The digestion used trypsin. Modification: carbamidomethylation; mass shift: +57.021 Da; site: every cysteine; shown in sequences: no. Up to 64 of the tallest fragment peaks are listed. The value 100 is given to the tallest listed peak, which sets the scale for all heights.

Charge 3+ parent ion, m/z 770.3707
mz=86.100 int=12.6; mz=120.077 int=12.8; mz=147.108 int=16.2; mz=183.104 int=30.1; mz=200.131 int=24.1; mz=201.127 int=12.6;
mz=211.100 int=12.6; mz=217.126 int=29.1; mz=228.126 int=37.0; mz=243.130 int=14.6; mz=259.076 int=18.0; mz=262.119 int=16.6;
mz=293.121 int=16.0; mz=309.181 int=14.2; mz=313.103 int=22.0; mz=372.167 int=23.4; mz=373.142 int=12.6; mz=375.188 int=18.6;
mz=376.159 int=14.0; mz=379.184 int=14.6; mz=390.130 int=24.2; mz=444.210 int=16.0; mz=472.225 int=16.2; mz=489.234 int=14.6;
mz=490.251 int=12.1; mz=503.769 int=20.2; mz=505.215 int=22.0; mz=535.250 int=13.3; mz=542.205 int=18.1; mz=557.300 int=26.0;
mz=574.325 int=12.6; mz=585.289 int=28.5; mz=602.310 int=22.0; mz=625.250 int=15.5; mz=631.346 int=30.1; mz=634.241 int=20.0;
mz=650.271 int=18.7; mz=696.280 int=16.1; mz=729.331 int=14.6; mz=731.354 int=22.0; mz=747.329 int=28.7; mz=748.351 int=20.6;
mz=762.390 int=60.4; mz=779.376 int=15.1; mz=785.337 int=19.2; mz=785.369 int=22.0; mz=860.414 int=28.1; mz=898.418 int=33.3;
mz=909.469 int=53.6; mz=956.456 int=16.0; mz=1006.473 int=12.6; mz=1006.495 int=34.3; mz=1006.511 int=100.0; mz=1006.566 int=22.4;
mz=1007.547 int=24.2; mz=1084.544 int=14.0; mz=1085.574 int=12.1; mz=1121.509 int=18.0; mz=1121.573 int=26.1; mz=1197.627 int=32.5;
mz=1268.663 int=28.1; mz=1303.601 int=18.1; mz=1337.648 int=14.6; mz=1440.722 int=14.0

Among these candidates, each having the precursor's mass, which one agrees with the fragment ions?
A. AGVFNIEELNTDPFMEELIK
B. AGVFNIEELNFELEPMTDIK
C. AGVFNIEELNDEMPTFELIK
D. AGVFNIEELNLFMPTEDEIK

Answer A: AGVFNIEELNTDPFMEELIK. b and y ions matched in the spectrum: 14 for A, 7 for B, 7 for C and 7 for D.

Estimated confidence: 0.99
Annotated peaks:
immonium F	120.077
y1	147.108
a3	200.131
b3	228.126
int(IEE)	372.167
b4	375.188
int(PFM)	376.159
int(MEE)	390.130
b5-NH3	472.225
b5	489.234
y8++	503.769
a6	574.325
b6-NH3	585.289
b6	602.310
y5	631.346
int(PFMEE)	634.241
b7	731.354
int(PFMEEL)	747.329
y6	762.390
b8	860.414
y7	909.469
b9-NH3	956.456
y8	1006.511
y9	1121.573
b12	1303.601